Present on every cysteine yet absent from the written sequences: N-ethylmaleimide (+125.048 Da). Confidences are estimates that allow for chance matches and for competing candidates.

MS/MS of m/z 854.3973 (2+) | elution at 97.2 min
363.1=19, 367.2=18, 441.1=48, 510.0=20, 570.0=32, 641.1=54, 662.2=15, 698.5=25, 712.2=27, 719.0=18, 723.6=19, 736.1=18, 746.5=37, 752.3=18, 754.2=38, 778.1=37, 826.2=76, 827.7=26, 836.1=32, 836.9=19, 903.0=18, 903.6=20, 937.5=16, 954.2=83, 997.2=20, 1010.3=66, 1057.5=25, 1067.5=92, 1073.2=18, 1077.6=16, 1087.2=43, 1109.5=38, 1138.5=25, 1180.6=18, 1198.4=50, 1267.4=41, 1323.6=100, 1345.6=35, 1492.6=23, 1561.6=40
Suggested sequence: SQFFMLQNAAEYMK
Probability: 99%
PTMs: none; Molecular formula: C77H114N18O22S2; Calculated monoisotopic mass: 1706.7796 Da; Matched intensity: 55%; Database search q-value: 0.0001; Precursor neutral mass: 1706.780 Da; Stretches of unproven order: S1-Q2, Y12-M13
Fragment matches: 363.1: b3; 441.1: y3; 510.0: b4; 570.0: y4; 641.1: y5 or b5; 712.2: y6; 736.1: b6-H2O; 746.5: y12^2; 754.2: b6; 826.2: y7; 954.2: y8; 1067.5: y9; 1138.5: b10; 1198.4: y10; 1267.4: b11; 1345.6: y11; 1492.6: y12; 1561.6: b13

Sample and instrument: The proteins had been digested by trypsin. The measurements used Orbitrap Fusion Lumos as the mass spectrometer and CID for fragmentation. MS2 resolution: low (0.5 m/z tolerance).